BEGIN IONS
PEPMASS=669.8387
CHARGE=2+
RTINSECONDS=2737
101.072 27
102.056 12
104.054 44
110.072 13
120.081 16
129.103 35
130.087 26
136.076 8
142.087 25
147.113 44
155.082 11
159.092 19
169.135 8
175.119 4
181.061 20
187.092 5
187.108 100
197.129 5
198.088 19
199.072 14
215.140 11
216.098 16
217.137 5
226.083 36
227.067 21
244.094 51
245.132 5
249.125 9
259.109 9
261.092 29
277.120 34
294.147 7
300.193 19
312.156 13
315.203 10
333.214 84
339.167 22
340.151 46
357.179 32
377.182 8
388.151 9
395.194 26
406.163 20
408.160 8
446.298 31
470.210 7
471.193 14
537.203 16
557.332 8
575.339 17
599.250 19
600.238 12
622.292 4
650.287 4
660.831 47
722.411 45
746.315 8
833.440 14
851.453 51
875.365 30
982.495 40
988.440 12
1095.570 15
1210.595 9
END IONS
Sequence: QDLMEFEIK[Carboxymethyl]K
Est. probability: 0.75
Neutral mass: 1337.663 Da
Labelled peaks: 147.113 (y1), 333.214 (y2), 446.298 (y3), 575.339 (y4), 722.411 (y5), 851.453 (y6), 982.495 (y7), 1095.570 (y8), 1210.595 (y9), 244.094 (b2), 357.179 (b3), 129.103 (y1-H2O), 130.087 (y1-NH3), 315.203 (y2-H2O), 557.332 (y4-H2O), 833.440 (y6-H2O), 226.083 (b2-H2O), 227.067 (b2-NH3), 339.167 (b3-H2O), 340.151 (b3-NH3), 470.210 (b4-H2O), 471.193 (b4-NH3), 599.250 (b5-H2O), 600.238 (b5-NH3), 746.315 (b6-H2O), 875.365 (b7-H2O), 988.440 (b8-H2O), 101.072 (a1), 216.098 (a2), 660.831 (precursor-H2O^2), 217.137 (internal LM-CO), 245.132 (internal LM), 249.125 (internal EF-CO), 259.109 (internal EF-H2O), 261.092 (internal ME), 277.120 (internal EF), 300.193 (internal IK[Carboxymethyl]), 388.151 (internal EFE-H2O), 406.163 (internal EFE), 408.160 (internal MEF), 537.203 (internal MEFE), 102.056 (imm(E)), 104.054 (imm(M)), 120.081 (imm(F))

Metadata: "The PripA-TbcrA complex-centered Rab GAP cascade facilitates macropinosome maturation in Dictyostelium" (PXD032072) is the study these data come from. The sample was obtained from Dictyostelium discoideum. Digestion protease: trypsin. Acquired on Q Exactive with HCD.